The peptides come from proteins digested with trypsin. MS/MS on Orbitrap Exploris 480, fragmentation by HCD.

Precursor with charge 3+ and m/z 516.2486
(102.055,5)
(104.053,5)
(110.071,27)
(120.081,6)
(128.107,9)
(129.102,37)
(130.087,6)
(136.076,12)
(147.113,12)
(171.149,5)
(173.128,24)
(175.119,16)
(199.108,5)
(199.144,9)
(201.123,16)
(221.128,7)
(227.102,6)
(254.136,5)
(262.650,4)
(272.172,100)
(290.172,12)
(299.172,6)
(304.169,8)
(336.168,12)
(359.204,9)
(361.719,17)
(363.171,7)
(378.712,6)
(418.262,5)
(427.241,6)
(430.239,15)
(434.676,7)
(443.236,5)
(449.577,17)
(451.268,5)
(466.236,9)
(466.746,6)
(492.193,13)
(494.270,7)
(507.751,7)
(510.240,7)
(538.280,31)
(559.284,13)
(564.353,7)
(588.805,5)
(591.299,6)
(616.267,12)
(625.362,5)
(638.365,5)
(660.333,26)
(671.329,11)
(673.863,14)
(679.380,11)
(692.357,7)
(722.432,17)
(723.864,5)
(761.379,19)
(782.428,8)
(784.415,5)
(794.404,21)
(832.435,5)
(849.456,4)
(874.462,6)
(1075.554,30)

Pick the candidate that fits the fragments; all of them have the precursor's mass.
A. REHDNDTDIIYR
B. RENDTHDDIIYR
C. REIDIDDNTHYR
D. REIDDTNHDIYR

B.

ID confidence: confident
Peak labels: imm. E 102.055, imm. H 110.071, imm. Y 136.076, y1 175.119, b7^2 434.676, y3 451.268, y7^2 466.236, b8^2 492.193, y8-H2O^2 507.751, prec-H2O^3 510.240, y4 564.353, b5 616.267, y5 679.380, y6 794.404
Probably co-isolated: VGRNPM[+15.9949]ITTEAPSR (3+, m/z 515.60): y3 359.204, b4 427.241, y4 430.239, y5 559.284, y6 660.333, b6 671.329, y7 761.379, b7 784.415, y8 874.462